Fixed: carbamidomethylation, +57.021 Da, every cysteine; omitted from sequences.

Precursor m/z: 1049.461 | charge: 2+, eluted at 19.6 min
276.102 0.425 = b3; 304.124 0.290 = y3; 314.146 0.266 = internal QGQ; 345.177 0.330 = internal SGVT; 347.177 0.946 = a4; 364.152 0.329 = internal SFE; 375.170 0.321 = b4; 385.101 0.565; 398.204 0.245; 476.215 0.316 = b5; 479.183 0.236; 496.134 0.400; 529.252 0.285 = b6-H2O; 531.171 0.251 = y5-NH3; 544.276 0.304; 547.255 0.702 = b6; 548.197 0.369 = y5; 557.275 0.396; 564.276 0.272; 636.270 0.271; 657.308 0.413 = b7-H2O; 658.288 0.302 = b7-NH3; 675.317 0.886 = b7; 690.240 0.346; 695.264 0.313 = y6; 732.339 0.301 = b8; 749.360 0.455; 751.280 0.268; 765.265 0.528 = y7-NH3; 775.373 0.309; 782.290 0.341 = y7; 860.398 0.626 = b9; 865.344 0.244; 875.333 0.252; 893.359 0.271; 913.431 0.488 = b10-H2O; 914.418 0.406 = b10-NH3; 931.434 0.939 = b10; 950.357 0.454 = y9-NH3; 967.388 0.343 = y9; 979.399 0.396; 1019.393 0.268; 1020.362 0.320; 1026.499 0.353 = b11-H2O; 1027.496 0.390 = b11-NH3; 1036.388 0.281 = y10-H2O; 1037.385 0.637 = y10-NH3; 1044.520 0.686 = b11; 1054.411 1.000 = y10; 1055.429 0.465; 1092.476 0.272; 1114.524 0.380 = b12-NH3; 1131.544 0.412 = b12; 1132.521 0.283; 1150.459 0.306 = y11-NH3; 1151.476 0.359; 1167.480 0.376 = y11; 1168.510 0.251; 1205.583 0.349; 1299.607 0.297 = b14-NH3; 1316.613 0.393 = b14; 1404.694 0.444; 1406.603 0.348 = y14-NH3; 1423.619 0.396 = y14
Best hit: MSGVTAQGQALSGQSFEDNNG
ID confidence: 98%
PTMs: none; Formula: C84H132N26O35S; Calculated mass: 2096.9069 Da; Precursor neutral mass: 2096.907 Da; Peptide ends: one end was not made by the enzyme

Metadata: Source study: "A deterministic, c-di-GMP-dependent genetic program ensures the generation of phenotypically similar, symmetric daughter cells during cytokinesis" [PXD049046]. The sample was obtained from Myxococcus xanthus. Experimental condition: material: cells; treatment: biotin 100 µM and cephalexin 35 µg/ml; time: 4 h; medium: 1% CTT liquid medium; extract: streptavidin enrichment of biotinylated proteins, on-bead tryptic digest. Proteins were proteolysed with trypsin. Precursors were fragmented using HCD; instrument: Orbitrap Exploris 480.